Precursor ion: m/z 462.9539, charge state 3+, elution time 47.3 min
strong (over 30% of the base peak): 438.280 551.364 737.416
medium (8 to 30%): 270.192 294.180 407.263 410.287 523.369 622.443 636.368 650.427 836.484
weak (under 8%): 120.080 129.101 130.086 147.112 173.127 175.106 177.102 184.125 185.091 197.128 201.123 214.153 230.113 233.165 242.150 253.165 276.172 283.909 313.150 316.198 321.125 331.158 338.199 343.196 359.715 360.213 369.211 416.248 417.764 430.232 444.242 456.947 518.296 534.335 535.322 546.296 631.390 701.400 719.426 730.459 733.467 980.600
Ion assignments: 120.08 is imm. F, 129.10 is y1-18, 130.09 is y1-17, 147.11 is y1, 173.13 is int VT-28, 184.13 is b3(2+), 201.12 is int VT, 214.15 is int QI-28, 230.11 is int TQ, 242.15 is int QI, 253.17 is b2-17, 270.19 is b2, 294.18 is y2, 313.15 is int TTQ-18, 331.16 is int TTQ, 343.20 is int TQI, 369.21 is y6(2+), 407.26 is y3, 410.29 is a4, 417.76 is b8-18(2+), 438.28 is b4, 444.24 is int TTQI, 456.95 is precursor-18(3+), 518.30 is y4-17, 523.37 is a5, 534.34 is b5-17, 535.32 is y4, 551.36 is b5, 636.37 is y5, 650.43 is b6, 733.47 is b7-18, 737.42 is y6, 836.48 is y7
Best match: RLPALVTTQIFK
Assignment confidence: confident
Mods: none
Elemental formula: C65H111N17O16
Error: +0.3 ppm
Explained intensity: 88%
Cleavages seen: 10 of 11
Protein match: DnaJ homolog subfamily C member 10 (dnj-27, Q9XWE1)
Location: 373-384
Protein's organism: Caenorhabditis elegans
Precursor neutral mass: 1385.840 Da

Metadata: Sample origin: Caenorhabditis elegans. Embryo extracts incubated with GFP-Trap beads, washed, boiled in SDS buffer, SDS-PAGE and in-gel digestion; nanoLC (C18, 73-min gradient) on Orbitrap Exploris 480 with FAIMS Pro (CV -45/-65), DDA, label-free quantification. Sample conditions: material: embryos; treatment: heat stress (26 °C); extract: GFP-Trap immunoprecipitation. Protein cleavage by trypsin. Precursors were fragmented using HCD; instrument: Orbitrap Exploris 480.